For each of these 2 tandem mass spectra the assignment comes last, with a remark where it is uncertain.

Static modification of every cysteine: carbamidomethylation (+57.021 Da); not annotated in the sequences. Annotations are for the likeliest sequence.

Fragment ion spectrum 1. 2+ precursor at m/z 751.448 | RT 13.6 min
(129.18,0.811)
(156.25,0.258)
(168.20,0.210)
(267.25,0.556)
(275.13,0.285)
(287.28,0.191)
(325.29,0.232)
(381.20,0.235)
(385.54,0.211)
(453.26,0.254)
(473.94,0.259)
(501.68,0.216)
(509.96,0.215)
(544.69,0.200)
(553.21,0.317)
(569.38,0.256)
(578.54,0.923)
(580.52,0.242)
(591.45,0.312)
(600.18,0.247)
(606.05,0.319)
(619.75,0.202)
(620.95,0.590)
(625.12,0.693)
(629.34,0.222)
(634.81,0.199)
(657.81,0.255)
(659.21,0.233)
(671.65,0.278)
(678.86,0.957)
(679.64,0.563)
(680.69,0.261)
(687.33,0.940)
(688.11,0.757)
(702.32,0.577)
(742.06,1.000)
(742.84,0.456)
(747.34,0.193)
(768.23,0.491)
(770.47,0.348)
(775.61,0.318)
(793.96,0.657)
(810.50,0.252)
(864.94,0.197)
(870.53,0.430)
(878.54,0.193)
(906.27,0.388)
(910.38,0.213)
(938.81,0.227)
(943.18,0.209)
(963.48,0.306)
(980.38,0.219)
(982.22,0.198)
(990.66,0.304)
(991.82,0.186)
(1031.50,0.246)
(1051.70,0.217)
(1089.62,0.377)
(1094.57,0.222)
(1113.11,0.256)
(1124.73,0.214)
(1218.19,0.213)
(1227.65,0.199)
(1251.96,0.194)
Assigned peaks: 591.45 (y5+), 747.34 (y6+ +R), 990.66 (y8+ +EN), 1089.62 (y9+ +V), 659.21 (y11++ +VK), 687.33 (y12++ +G), 578.54 (b10++), 129.18 (y1-H2O+), 168.20 (b2-H2O+), 267.25 (b3-H2O+), 991.82 (y8+ M+1)
Candidates, best first: {"KGVKVENRPFLSK": "very high"}
PTMs: none
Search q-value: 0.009
Order not fixed by the main ion series: V3-K4, E6-N7, P9-F10, L11-K13

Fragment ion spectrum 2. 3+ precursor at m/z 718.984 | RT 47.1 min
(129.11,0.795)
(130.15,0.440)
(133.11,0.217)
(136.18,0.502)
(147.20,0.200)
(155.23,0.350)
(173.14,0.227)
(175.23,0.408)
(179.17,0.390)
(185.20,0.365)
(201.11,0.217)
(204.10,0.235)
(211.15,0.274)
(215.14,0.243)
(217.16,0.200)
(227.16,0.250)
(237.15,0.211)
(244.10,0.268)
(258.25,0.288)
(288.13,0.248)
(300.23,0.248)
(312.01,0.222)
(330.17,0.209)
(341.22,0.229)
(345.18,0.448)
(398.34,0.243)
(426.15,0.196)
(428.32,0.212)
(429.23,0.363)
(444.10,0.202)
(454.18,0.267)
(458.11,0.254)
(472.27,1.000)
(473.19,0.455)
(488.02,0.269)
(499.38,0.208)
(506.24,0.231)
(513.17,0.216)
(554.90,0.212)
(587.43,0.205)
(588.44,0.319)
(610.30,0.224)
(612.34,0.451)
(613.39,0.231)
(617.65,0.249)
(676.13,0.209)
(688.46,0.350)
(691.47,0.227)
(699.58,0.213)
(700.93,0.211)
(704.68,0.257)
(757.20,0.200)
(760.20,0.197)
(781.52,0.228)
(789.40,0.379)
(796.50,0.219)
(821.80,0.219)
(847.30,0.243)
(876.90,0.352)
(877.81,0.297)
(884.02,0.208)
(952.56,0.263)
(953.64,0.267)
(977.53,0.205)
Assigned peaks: 175.23 (y1+ +R), 588.44 (y8+), 330.17 (y9++ +A), 428.32 (b7+), 953.64 (b32-H2O++)
Candidates, best first: {"AAGGGGGGGGGGGGGGGGGGVGGGGAGGGAGGGR": "low"}

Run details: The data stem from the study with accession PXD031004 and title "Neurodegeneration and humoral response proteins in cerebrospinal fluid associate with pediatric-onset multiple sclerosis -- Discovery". The biological source of the sample is Homo sapiens. Peptides were produced with trypsin as the protease. These spectra were measured on Orbitrap Fusion. Fragment tolerance: 0.5 m/z.